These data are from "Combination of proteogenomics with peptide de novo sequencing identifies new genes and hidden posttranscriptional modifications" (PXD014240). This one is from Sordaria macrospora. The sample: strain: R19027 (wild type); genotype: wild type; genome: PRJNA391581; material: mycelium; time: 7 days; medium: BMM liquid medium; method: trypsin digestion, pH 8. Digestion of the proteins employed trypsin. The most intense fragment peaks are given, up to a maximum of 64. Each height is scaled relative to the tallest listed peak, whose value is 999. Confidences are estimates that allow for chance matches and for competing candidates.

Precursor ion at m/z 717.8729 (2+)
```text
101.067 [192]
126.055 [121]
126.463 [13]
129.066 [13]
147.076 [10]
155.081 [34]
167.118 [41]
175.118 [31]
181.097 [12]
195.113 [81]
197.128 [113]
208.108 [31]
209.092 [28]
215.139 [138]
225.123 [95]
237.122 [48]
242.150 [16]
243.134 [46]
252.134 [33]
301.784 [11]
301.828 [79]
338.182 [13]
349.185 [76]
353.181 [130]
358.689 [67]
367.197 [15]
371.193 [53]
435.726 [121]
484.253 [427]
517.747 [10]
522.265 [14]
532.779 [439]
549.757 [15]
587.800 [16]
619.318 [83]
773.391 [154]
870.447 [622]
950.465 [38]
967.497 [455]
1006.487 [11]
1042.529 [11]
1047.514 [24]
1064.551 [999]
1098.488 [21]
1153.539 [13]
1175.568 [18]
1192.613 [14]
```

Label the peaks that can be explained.
175.118 y1; 338.182 y2; 522.265 y4; 619.318 y5; 358.689 y6 2+; 773.391 y7; 870.447 y8; 435.726 y8 2+; 967.497 y9; 484.253 y9 2+; 1064.551 y10; 532.779 y10 2+; 1192.613 y11; 243.134 b2; 371.193 b3; 950.465 y9-NH3; 1047.514 y10-NH3; 587.800 y11-H2O 2+; 225.123 b2-H2O; 353.181 b3-H2O; 215.139 a2; 155.081 int(PG); 167.118 int(PP-CO); 195.113 int(PP); 242.150 int(IQ); 252.134 int(PPG); 349.185 int(PPPG)

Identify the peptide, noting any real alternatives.
EIQPPPGPPPSYR (prob. 0.99)

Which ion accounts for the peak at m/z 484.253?
Ion: y9 2+. m/z: 484.253. Corresponds to the last 9 residues (PPGPPPSYR), charge 2+.

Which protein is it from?
S-adenosylmethionine-dependent methyltransferase-like protein (SMACR_01917, A0A8S8ZDW9), residues 22 to 34.

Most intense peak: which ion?
Peak at m/z 1064.551, assigned y10: the last 10 residues (PPPGPPPSYR), charge 1+.